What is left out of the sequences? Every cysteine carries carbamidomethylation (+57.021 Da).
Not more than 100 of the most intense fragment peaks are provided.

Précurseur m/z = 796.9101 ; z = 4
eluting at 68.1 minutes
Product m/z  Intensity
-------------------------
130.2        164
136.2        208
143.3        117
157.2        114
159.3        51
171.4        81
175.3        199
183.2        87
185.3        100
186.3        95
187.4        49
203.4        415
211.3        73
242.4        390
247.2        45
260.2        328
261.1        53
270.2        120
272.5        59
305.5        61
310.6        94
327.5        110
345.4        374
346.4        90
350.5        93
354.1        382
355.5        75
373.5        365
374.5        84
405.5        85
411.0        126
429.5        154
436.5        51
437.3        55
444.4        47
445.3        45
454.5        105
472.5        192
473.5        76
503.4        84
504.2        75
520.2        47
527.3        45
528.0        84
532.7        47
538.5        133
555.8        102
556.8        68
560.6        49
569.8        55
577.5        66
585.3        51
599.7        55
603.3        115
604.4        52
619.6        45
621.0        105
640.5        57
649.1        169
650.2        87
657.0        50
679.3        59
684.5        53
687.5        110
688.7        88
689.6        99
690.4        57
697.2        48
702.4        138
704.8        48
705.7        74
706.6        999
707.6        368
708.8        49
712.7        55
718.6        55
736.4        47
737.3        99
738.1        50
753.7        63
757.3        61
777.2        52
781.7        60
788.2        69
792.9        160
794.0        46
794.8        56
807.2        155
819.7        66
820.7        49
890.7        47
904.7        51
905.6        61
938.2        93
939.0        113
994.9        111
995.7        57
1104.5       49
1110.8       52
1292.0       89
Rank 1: TTGIVMDSGDGVTHTVPIYEGYALPHAILR with an M+1 precursor, 0.70; TTGIVMDSGDGVTHTVPIYEGYALPHAILR(cit), 0.05
A deamidated peptide is hard to tell from a heavier isotope of the unmodified one.
Precursor neutral mass: 3183.611 Da (M+1 peak)
Ion assignments (first sequence):
175.3 y1
706.6 y6
354.1 y6++
819.7 y7
890.7 y8
1110.8 y10
807.2 y14++
938.2 y26+++
994.9 y28+++
203.4 b2
260.2 b3
373.5 b4
603.3 b6
737.3 b15++
157.2 y1-H2O
689.6 y6-NH3
345.4 a4
454.5 y4-H2O or b5-H2O
472.5 y4 or b5
136.2 Y immonium
374.5 b4 M+1
604.4 b6 M+1
707.6 y6 M+1

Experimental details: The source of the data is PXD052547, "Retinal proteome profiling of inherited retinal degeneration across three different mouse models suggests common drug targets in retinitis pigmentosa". The sample under study is from Mus musculus. The study profiles the retinal proteome of three inherited retinal degeneration mouse models (rd10, RhoP23H/WT and Rpe65 knockout) against age- and sex-matched wild-type mice to find shared disease pathways and drug targets in retinitis pigmentosa. Cohorts were raised at two institutions and measured in three facilities with data-dependent or data-independent acquisition. The runs here are P23H heterozygous retinas from one data-dependent acquisition cohort. Experimental condition: material: retina; genotype: RhoP23H/WT heterozygous; health: retinitis pigmentosa model (autosomal dominant). Peptides were generated by digestion with trypsin. The instrument in this experiment was Orbitrap Fusion Lumos; ions were fragmented by HCD. Low-resolution MS/MS; allow 0.5 m/z on fragment masses.